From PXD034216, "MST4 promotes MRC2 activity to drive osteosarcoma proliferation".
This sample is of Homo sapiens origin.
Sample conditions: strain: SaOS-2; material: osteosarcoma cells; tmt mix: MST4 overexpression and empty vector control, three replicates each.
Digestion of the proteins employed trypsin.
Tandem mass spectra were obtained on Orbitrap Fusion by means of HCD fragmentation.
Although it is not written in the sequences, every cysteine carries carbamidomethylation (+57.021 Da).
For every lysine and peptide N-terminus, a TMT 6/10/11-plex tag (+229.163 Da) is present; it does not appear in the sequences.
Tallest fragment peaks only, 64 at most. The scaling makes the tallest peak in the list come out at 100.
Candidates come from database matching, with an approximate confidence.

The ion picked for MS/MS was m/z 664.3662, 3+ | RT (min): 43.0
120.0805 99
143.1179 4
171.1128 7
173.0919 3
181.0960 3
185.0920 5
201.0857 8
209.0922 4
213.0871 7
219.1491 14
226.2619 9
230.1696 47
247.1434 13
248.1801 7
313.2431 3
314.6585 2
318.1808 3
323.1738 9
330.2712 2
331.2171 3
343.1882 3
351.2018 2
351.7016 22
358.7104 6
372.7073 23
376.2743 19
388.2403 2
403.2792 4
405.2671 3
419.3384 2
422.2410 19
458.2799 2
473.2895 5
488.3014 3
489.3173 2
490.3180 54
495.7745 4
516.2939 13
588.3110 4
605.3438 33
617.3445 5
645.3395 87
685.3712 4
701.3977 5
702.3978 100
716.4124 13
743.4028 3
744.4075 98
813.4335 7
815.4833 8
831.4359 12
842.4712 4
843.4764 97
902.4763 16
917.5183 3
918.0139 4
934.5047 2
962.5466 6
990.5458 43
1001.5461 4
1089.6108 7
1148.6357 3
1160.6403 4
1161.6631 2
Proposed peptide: TGQEVVFVAEPDNK
Assignment confidence: firm, 99%
Modifications: only the fixed ones; Calculated monoisotopic mass: 1990.0777 Da; Mass error: -0.5 ppm; Bonds covered: 13 of 13; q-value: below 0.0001; Protein match: Dolichyl-diphosphooligosaccharide--protein glycosyltransferase subunit 2 (RPN2, P04844)
Assignments:
* 120.0805 = F immonium
* 143.1179 = int(VA-CO)
* 171.1128 = int(VA)
* 173.0919 = int(AE-CO)
* 185.0920 = int(PD-CO)
* 201.0857 = int(AE)
* 213.0871 = int(PD)
* 219.1491 = int(VF-CO)
* 230.1696 = whole tag
* 247.1434 = int(VF)
* 318.1808 = int(FVA)
* 331.2171 = b1
* 343.1882 = y4-NH3^2+
* 351.7016 = y4^2+
* 376.2743 = y1
* 388.2403 = b2
* 473.2895 = y2-NH3
* 488.3014 = a3
* 490.3180 = y2
* 516.2939 = b3
* 605.3438 = y3
* 617.3445 = a4
* 645.3395 = b4
* 685.3712 = y4-NH3
* 702.3978 = y4
* 716.4124 = a5
* 744.4075 = b5
* 813.4335 = y5-H2O
* 815.4833 = a6
* 831.4359 = y5
* 843.4764 = b6
* 902.4763 = y6
* 962.5466 = a7
* 990.5458 = b7
* 1001.5461 = y7
* 1089.6108 = b8
* 1160.6403 = b9